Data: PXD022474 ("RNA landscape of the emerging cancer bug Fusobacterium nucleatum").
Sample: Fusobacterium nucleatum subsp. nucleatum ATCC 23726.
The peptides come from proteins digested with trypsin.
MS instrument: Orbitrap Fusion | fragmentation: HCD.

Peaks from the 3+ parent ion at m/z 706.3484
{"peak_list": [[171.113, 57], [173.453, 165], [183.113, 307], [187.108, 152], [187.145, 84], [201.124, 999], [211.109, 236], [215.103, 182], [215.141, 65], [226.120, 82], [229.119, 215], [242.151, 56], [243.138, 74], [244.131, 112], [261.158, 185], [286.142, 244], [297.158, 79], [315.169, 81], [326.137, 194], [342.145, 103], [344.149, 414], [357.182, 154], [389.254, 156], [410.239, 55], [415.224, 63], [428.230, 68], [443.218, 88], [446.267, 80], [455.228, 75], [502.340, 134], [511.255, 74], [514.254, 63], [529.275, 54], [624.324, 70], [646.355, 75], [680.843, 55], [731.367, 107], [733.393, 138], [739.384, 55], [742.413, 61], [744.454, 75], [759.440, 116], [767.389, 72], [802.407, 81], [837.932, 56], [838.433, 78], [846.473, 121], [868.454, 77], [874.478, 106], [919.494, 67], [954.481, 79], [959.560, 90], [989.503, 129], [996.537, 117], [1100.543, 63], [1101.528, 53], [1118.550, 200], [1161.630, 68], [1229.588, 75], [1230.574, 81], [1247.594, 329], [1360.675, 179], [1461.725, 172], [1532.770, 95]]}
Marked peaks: 261.158 y2 | 389.254 y3 | 502.340 y4 | 759.440 y6 | 874.478 y7 | 989.503 y8 | 1118.550 y9 | 1247.594 y10 | 1360.675 y11 | 680.843 y11²⁺ | 1461.725 y12 | 731.367 y12²⁺ | 1532.770 y13 | 802.407 y14²⁺ | 837.932 y15²⁺ | 229.119 b2 | 344.149 b3 | 443.218 b4 | 514.254 b5 | 244.131 y2-NH3 | 742.413 y6-NH3 | 1100.543 y9-H2O | 1101.528 y9-NH3 | 1229.588 y10-H2O | 1230.574 y10-NH3 | 211.109 b2-H2O | 326.137 b3-H2O | 739.384 b8-H2O | 201.124 a2 | 415.224 a4 | 171.113 int. VA | 187.108 int. VD-CO | 187.145 int. TL-CO | 215.103 int. VD | 215.141 int. TL | 242.151 int. VAA | 243.138 int. LE | 286.142 int. DVA | 315.169 int. AAAT | 357.182 int. DVAA | 838.433 y15²⁺ isotope
ID: [Acetyl]-SVDVAAATLEEDDQELKNK
Est. probability: 0.85
Other contenders: none of these (prob. 0.15)
Mass error: +2.9 ppm
Intensity explained: 74%
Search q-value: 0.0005
Taxon: Fusobacterium nucleatum
Order not shown by the fragments: S1-V2, Q14-E15, N18-K19